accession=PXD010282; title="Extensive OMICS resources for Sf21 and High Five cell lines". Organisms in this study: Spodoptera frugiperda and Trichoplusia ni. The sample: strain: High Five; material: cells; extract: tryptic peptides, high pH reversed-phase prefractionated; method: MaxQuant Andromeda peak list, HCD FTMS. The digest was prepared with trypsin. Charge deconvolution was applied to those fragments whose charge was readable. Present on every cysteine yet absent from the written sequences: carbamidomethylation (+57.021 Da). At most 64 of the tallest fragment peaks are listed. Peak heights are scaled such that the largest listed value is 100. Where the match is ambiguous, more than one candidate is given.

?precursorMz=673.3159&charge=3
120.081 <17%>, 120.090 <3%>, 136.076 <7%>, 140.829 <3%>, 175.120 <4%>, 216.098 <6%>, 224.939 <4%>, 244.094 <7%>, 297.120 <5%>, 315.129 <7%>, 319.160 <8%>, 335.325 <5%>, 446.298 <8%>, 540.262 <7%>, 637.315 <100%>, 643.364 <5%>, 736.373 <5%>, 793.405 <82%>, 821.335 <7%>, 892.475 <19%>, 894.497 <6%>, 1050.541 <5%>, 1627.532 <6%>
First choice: NEAIDDYFSAVGVPYMAR
Probability: 99%
Modifications: none
Elemental formula: C90H132N22O29S
Error: +0.4 ppm
Matched intensity: 86%
Cleavages seen: 9 of 17
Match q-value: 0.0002
Protein: Fatty acid-binding protein-like (LOC113491740, A0A7E5V8S4)
Precursor neutral mass: 2016.926 Da
Marked peaks: y5 at 637.32; y7 at 793.41; y8 at 892.48; Imm-F at 120.08; y5^2 at 319.16; b3 at 315.13; y4 at 540.26; b2 at 244.09; b7 at 821.34; Imm-Y at 136.08; a2 at 216.10; y10 at 1050.54; b3-H2O at 297.12; y1 at 175.12